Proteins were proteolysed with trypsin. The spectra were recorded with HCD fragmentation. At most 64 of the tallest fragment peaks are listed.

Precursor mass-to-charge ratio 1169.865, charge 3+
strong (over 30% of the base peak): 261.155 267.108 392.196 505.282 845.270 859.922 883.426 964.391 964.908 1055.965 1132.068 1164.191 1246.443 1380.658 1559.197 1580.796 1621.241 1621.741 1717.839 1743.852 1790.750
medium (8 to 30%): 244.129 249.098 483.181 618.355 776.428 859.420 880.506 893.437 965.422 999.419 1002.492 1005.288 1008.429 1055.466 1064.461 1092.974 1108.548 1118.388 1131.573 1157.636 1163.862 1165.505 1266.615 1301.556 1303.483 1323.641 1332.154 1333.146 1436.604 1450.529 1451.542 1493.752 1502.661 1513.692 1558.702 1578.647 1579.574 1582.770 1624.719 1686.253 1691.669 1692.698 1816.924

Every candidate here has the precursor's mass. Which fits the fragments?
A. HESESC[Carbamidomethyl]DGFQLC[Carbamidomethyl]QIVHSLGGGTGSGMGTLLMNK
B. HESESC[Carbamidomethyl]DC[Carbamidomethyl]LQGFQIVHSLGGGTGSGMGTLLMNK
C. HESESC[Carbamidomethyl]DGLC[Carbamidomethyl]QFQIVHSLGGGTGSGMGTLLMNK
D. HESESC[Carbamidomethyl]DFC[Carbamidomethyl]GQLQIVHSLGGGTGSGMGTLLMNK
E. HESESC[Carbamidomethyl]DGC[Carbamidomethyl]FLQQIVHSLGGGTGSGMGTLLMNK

B, which is HESESC[Carbamidomethyl]DC[Carbamidomethyl]LQGFQIVHSLGGGTGSGMGTLLMNK. Compare the matched b and y ions: 26 for A, 31 for B, 27 for C, 26 for D and 26 for E.

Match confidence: high
Assigned peaks:
| m/z | ion |
|---|---|
| 261.16 | y2 |
| 392.20 | y3 |
| 505.28 | y4 |
| 618.36 | y5 |
| 776.43 | y7 |
| 1108.55 | y11 |
| 1266.62 | y13 |
| 1323.64 | y14 |
| 1380.66 | y15 |
| 1493.75 | y16 |
| 1580.80 | y17 |
| 1717.84 | y18 |
| 859.42 | y18²⁺ |
| 1816.92 | y19 |
| 1131.57 | y23²⁺ |
| 1332.15 | y26²⁺ |
| 1621.24 | y31²⁺ |
| 267.11 | b2 |
| 483.18 | b4 |
| 845.27 | b7 |
| 1005.29 | b8 |
| 1118.39 | b9 |
| 1246.44 | b10 |
| 1303.48 | b11 |
| 1450.53 | b12 |
| 1691.67 | b14 |
| 1790.75 | b15 |
| 964.39 | b16²⁺ |
| 1064.46 | b18²⁺ |
| 1092.97 | b19²⁺ |
| 1558.70 | b30²⁺ |
| 244.13 | y2-NH3 |
| 249.10 | b2-H2O |
| 999.42 | b17-NH3²⁺ |
| 1055.47 | b18-H2O²⁺ |
| 1055.97 | b18-NH3²⁺ |
| 1436.60 | b28-H2O²⁺ |
| 1163.86 | precursor-H2O³⁺ |
| 1164.19 | precursor-NH3³⁺ |
| 859.92 | y18²⁺+i |
| 1132.07 | y23²⁺+i |
| 1451.54 | b12+i |
| 1559.20 | b30²⁺+i |
| 1621.74 | y31²⁺+i |